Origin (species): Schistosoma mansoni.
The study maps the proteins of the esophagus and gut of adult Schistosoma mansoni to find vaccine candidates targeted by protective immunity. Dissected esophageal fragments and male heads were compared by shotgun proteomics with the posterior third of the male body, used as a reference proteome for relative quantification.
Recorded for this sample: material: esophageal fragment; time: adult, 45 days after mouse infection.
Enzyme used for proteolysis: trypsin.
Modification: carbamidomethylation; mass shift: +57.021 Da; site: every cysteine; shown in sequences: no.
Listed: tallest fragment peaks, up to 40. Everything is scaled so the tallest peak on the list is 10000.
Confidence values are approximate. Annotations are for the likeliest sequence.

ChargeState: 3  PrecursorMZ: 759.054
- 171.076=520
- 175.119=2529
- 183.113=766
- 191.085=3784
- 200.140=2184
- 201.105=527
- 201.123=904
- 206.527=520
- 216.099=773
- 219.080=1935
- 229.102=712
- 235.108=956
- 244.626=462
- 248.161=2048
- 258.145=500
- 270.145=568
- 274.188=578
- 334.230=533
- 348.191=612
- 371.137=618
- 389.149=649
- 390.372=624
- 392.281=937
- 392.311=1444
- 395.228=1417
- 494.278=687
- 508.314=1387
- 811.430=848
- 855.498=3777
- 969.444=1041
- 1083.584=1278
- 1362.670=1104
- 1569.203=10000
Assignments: 248.16 is y2 | 395.23 is y3 | 508.31 is y4 | 855.50 is y7 | 1083.58 is y9 | 219.08 is b2 | 389.15 is b4-H2O | 191.09 is a2 | 348.19 is internal-SFL
Match: SMSTVIKESDNPMSFLLFTK [0.90]
PTMs: none | Molecular formula: C101H163N23O32S2 | Explained intensity: 36% | Backbone bonds with an ion: 6 of 19 | Observed mass: 2274.140 Da | Stretches of unproven order: S1-M2, S3-N11, P12-M13, S14-L16, T19-K20